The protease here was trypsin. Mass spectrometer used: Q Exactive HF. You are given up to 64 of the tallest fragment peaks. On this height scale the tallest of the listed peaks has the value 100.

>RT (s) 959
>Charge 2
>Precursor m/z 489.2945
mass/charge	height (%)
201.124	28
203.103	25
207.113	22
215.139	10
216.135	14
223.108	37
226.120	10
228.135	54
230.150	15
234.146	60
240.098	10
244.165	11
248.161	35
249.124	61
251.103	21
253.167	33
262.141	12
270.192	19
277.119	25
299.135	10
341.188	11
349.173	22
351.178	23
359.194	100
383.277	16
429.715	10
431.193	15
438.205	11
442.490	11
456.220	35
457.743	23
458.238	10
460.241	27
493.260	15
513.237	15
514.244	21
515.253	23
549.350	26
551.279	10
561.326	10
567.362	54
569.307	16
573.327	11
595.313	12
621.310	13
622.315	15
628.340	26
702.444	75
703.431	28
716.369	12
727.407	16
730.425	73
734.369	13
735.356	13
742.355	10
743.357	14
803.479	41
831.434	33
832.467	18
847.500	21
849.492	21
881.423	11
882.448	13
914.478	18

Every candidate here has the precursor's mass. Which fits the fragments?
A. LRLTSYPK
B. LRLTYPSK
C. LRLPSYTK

C, namely LRLPSYTK. Matched b and y ion counts: 4 for A, 4 for B and 6 for C.

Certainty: 85%
Peaks accounted for:
ion	m/z
y(2)-H2O	230.150
y(2)	248.161
b(2)-NH3	253.167
b(2)	270.192
b(3)	383.277
b(5)-H2O	549.350
b(5)	567.362
y(5)	595.313
b(6)	730.425